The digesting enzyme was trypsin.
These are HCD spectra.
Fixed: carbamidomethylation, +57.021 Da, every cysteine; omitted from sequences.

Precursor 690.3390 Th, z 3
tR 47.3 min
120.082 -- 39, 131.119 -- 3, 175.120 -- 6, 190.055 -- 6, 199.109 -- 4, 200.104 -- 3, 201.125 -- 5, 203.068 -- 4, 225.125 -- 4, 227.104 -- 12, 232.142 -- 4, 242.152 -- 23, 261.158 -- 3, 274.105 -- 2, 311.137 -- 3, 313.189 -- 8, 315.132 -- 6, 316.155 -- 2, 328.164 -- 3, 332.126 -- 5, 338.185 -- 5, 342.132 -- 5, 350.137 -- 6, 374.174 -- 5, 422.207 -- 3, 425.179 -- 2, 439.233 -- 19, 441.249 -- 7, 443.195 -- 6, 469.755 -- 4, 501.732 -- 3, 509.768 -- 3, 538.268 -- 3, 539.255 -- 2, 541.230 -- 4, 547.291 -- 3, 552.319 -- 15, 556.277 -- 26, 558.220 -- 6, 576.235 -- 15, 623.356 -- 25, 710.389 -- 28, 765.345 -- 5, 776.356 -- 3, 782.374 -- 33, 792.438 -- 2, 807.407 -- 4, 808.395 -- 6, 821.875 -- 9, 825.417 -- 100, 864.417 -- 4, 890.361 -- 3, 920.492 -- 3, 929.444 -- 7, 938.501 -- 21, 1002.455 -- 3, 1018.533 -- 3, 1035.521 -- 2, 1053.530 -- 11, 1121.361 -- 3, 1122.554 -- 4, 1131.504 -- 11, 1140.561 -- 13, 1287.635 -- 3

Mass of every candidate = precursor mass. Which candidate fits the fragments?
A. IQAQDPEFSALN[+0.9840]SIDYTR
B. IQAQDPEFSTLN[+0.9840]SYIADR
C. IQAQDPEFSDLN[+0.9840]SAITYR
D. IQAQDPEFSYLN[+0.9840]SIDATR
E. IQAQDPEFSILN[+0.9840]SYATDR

Chosen: C (IQAQDPEFSDLN[+0.9840]SAITYR). b and y ions matched: 11 for A, 10 for B, 19 for C, 10 for D and 10 for E.

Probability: 99%
Fragment ions: y7+ (825.417), Imm-F (120.082), b7+ (782.374), y6+ (710.389), b5+ (556.277), y5+ (623.356), b2+ (242.152), y8+ (938.501), y3+ (439.233), PEFSD internal (576.235), y4+ (552.319), y10+ (1140.561), PE internal (227.104), b10+ (1131.504), y9+ (1053.530), b3+ (313.189), b4+ (441.249), b8+ (929.444), AQD internal (315.132), y1+ (175.120), FSD internal (350.137), y7-NH3+ (808.395), QAQD internal (443.195), FSD-H2O internal (332.126), DPE internal (342.132), PEF internal (374.174), b7-NH3+ (765.345), y2+ (338.185), b2-NH3+ (225.125), y7-H2O+ (807.407), PE-CO internal (199.109), y8++ (469.755), SD internal (203.068), y10-H2O+ (1122.554), y11+ (1287.635), QAQ internal (328.164), y3-NH3+ (422.207), b5-H2O+ (538.268), y8-H2O+ (920.492), QA internal (200.104), y9-H2O+ (1035.521), N[+0.9840]SA internal (274.105), SDL internal (316.155), b5-NH3+ (539.255)